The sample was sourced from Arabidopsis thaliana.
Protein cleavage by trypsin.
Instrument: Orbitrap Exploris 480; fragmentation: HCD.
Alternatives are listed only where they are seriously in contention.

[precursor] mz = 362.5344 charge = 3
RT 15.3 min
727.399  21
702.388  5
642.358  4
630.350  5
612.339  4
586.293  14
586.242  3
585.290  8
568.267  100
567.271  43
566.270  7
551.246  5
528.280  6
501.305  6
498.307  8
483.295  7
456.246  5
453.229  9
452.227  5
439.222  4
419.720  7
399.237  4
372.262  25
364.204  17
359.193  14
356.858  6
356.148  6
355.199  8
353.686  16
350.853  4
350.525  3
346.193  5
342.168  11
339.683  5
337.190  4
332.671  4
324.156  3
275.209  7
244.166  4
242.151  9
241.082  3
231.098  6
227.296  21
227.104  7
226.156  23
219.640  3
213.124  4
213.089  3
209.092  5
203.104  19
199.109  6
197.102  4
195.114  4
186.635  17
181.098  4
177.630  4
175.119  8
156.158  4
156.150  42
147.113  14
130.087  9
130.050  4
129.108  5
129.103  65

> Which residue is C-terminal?
The residue is lysine (K).

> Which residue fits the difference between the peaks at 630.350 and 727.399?
It works out to 97.049, which fits proline (P) (residue mass 97.053).

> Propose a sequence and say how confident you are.
KTEPEEPKK, probability 99%

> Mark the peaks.
y1-18 (129.103), y1-17 (130.087), y1 (147.113), y3^2+ (186.635), EP-28 internal (199.109), TE-28 internal (203.104), EP-18 internal (209.092), TE-18 internal (213.089), b2-17 (213.124), PK internal (226.156), EP internal (227.104), TE internal (231.098), y4-18^2+ (242.151), y2 (275.209), b3-17 (342.168), y6-18^2+ (355.199), EPE internal (356.148), parent-17^3+ (356.858), b3 (359.193), y6^2+ (364.204), y3 (372.262), y7-18^2+ (419.720), b4-17 (439.222), b4 (456.246), y4-18 (483.295), y4 (501.305), b5-17 (568.267), b5 (585.290), y5-18 (612.339), y5 (630.350), y6 (727.399)

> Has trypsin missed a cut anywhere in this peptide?
2, on the C-terminal side of K1 and K8.

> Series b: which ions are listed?
b3, b4 and b5.